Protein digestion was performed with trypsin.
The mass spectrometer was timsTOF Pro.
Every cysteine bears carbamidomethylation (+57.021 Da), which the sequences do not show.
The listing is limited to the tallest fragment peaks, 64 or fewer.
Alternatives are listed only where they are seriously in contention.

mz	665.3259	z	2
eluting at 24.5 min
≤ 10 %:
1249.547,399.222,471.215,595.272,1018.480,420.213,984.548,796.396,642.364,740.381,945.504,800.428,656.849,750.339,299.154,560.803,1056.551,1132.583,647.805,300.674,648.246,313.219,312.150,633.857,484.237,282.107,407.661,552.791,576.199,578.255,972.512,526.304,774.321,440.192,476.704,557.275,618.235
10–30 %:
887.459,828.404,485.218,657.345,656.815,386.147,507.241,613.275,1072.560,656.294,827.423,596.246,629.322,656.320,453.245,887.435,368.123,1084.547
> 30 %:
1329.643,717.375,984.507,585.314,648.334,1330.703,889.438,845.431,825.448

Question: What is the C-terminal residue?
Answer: K, lysine.

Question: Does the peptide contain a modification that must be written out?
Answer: None.

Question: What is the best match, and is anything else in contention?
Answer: {"CPQVQPLSDTGK": "almost certain"}

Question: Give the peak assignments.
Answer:
- y(4), 420.213
- y(5), 507.241
- y(7), 717.375
- y(8), 845.431
- y(10), 1072.560
- y(11) 2+, 585.314
- b(3), 386.147
- b(4), 485.218
- b(5), 613.275
- y(8)-H2O, 827.423
- y(8)-NH3, 828.404
- b(5)-H2O, 595.272
- b(5)-NH3, 596.246
- parent-H2O 2+, 656.320
- parent-NH3 2+, 656.815
- parent, 1329.643
- int PQVQ, 453.245

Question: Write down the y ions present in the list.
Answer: y4, y5, y7, y8, y10 and y11.